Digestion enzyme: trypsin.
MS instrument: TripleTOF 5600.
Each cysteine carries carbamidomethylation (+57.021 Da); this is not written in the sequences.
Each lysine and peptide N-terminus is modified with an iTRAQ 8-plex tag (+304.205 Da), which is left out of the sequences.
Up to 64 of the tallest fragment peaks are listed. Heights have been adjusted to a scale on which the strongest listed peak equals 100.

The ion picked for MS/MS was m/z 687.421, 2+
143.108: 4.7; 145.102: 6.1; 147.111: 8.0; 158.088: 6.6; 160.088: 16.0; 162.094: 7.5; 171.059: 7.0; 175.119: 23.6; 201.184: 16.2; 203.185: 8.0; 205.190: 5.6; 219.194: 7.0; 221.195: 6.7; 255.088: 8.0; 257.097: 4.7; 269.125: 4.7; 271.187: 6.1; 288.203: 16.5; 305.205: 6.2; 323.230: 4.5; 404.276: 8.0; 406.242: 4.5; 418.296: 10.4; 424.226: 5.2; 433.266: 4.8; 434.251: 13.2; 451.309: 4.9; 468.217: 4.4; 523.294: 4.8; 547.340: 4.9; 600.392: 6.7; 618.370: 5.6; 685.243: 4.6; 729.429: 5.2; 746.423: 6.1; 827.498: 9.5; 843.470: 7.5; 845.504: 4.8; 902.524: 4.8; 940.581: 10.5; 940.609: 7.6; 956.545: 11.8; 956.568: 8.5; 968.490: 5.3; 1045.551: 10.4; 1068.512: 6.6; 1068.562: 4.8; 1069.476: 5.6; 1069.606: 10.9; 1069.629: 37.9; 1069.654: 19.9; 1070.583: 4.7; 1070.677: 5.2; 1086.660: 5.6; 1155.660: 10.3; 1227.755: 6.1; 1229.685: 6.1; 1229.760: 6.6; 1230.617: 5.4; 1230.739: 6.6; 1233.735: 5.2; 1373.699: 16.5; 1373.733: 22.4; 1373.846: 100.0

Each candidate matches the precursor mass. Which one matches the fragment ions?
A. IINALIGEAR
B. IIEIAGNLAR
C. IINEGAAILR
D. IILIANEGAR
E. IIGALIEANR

IINEGAAILR, labeled C. Matched fragment ions of the b and y series: 5 for A, 4 for B, 9 for C, 4 for D and 4 for E.

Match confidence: confident, 99%
Assignments:
y1 175.119
y2 288.203
b1 418.296
y6 600.392
y7 729.429
y8 843.470
b6 902.524
y9 956.545
b8-NH3 1069.629
b8 1086.660
precursor 1373.846